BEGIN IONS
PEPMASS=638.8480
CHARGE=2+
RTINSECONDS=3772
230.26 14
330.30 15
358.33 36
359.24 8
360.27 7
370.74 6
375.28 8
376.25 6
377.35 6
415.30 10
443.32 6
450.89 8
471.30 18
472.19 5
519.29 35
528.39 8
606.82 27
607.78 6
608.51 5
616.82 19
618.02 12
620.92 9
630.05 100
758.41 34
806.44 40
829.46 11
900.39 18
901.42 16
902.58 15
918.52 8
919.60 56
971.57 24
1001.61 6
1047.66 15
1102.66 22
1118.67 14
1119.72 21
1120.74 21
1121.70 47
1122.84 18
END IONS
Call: [TMT6plex]-QLGTEAAAMR
Confidence in the match: 0.99
Modified residues: a TMT 6/10/11-plex tag on the N-terminus
Elemental formula: C50[13C]4H94N15[15N]O17S
Calculated mass: 1275.6808 Da
Precursor mass error: +0.5 ppm
Protein's organism: Paratrimastix pyriformis
Measured neutral mass: 1275.681 Da
Order not shown by the fragments: T4-E5
Fragment annotation: 630.05: precursor-18^2, 919.60: y9, 806.44: y8, 358.33: b1, 519.29: y5, 758.41: b5, 971.57: b8, 1102.66: b9, 900.39: b7, 471.30: b2, 330.30: a1, 829.46: b6, 528.39: b3, 375.28: y7^2, 443.32: a2, 472.19: b2 M+1

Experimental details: Source species: Paratrimastix pyriformis. Conditions of this sample: material: cells; tmt channels: differential centrifugation subcellular fractions (LOPIT). Cleavage enzyme: trypsin. Peptides were fragmented with CID and the spectra were recorded on Orbitrap Fusion. Fragment m/z values are accurate only to about 0.5.